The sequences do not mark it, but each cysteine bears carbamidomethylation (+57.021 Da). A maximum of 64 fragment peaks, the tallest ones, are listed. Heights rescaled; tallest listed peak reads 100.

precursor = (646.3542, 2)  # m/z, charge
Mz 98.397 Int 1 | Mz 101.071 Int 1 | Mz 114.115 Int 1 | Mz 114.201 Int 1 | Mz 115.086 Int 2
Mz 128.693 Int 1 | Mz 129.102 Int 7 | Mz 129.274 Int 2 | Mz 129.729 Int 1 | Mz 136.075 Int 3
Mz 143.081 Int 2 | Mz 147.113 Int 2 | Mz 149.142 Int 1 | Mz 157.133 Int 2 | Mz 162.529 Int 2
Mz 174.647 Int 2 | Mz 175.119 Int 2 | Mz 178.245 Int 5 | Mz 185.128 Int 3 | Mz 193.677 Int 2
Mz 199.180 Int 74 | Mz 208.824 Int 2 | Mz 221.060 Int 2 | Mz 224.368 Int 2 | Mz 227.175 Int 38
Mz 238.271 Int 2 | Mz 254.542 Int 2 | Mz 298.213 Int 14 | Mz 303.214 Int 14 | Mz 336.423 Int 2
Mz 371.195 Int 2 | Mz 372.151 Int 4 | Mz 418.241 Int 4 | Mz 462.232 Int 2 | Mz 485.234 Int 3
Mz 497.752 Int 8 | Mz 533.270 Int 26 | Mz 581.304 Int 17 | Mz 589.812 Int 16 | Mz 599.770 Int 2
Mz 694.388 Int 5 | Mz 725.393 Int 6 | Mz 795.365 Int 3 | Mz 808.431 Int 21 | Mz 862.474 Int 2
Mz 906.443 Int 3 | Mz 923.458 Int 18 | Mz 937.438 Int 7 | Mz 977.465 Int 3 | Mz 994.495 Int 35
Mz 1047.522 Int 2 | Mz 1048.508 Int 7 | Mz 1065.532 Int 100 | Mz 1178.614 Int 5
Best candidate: IIAADNIYDRK
Reliability: 0.99
PTMs: none; Elemental formula: C57H94N16O18; Precursor mass error: +0.5 ppm; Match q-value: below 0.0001
Matched peaks:
int(AA-28)	115.086
y1-18	129.102
imm. Y	136.075
int(AA)	143.081
y1	147.113
int(IA-28)	157.133
int(IA)	185.128
a2	199.180
b2	227.175
b3	298.213
y2	303.214
int(IAAD)	371.195
int(AADN)	372.151
y3	418.241
y7^2+	462.232
y8^2+	497.752
y9^2+	533.270
y4	581.304
y10^2+	589.812
y5	694.388
y6	808.431
y7	923.458
y8-17	977.465
y8	994.495
y9-18	1047.522
y9-17	1048.508
y9	1065.532
y10	1178.614

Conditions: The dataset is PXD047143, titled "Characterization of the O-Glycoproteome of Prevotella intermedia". This sample is of Prevotella intermedia ATCC 25611 = DSM 20706 origin. Recorded for this sample: strain: ATCC 25611. The peptides come from proteins digested with trypsin. Spectrometer: Orbitrap Fusion Lumos.